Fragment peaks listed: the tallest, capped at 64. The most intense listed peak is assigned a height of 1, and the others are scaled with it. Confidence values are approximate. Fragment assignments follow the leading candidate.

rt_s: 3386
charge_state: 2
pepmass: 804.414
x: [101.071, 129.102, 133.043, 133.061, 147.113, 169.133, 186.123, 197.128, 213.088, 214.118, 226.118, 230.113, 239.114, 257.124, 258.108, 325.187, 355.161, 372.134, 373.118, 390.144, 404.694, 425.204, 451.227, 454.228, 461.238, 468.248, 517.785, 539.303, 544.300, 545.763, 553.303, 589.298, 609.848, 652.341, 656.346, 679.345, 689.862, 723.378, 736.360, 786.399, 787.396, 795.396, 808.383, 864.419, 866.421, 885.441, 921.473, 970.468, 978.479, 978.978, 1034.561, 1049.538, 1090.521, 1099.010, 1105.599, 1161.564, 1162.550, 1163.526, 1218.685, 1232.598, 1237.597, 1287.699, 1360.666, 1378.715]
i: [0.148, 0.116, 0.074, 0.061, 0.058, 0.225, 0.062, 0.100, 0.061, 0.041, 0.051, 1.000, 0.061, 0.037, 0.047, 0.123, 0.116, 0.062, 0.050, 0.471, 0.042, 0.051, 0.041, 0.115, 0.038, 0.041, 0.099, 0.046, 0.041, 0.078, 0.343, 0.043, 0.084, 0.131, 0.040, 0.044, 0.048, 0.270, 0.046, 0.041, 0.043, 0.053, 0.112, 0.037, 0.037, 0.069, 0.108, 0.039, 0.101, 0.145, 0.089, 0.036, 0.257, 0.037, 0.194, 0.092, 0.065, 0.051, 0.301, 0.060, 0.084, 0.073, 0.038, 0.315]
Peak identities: 133.061 is y1 +N; 230.113 is y2 +P; 390.144 is y3 +C(cam); 885.441 is y8; 239.114 is b2 +TH; 652.341 is b6; 723.378 is b7 +A; 921.473 is b9 +PT; 1034.561 is b10 +L; 517.785 is b10 2+; 1105.599 is b11 +A; 553.303 is b11 2+; 1218.685 is b12 +I; 609.848 is b12 2+; 1378.715 is b13 +C(cam); 689.862 is b13 2+; 213.088 is y2-NH3; 372.134 is y3-H2O; 373.118 is y3-NH3; 544.300 is b11-H2O 2+; 656.346 is int(PTLAIC(cam)); 133.043 is Imm-C(cam)
Proposed peptide: THDKAVAPTLAIC(cam)PN (very high)
Mods: carbamidomethylation on C13
Formula: C69H114N20O22S
Calculated mass: 1606.8137 Da
Share of listed intensity explained: 56%

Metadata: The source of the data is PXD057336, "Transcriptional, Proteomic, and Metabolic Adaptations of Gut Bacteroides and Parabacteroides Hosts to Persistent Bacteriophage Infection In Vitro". The peptides result from digestion with trypsin. Fragmentation by HCD; spectra measured on Orbitrap Exploris 480.